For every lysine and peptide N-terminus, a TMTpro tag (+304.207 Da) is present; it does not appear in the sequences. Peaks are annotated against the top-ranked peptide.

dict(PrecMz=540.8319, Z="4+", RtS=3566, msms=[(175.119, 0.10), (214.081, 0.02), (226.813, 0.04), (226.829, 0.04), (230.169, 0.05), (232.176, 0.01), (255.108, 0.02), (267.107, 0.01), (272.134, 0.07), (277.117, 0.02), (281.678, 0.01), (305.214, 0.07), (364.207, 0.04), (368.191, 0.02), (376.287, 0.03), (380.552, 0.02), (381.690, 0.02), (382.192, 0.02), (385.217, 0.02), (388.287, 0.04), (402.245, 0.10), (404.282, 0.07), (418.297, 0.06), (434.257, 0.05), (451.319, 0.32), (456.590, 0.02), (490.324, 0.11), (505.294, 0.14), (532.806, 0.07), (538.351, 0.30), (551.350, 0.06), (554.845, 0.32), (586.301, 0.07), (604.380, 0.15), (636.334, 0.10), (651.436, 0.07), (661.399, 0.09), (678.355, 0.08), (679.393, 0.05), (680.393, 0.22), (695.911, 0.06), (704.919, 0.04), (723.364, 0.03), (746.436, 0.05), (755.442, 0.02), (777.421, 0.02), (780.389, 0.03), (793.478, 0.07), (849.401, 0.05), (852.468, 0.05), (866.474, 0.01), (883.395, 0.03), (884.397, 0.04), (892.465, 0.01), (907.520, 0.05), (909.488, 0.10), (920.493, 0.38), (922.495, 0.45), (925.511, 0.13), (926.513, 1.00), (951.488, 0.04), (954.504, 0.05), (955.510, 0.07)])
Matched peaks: {"y(1)": 451.319, "y(2)": 538.351, "y(3)": 651.436, "b(1)": 418.297, "b(3)^2+": 490.324, "b(4)^2+": 554.845, "b(5)^2+": 604.380, "b(6)^2+": 661.399, "b(7)^2+": 704.919, "b(8)^2+": 755.442, "b(7)-18^2+": 695.911, "b(8)-18^2+": 746.436, "cleaved tag": 305.214}
Sequence: LEKEVNSTISK (prob. 99%)
PTMs: only the fixed ones
Elemental formula: C77[13C]21H169N17[15N]6O29
Calculated monoisotopic mass: 2159.2983 Da
Intensity explained: 28%
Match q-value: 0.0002
Protein: Putative actin-binding protein (Bd0697, Q6MPZ1)

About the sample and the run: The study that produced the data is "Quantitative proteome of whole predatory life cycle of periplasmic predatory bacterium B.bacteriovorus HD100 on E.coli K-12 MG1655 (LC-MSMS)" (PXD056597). The sample was taken from Bdellovibrio bacteriovorus HD100. Sample details: strain: HD100 and K-12 MG1655; material: cell pellet; genotype: wild type; medium: Ca/HEPES buffer. Cleaved with trypsin. Instrument: Orbitrap Fusion Lumos.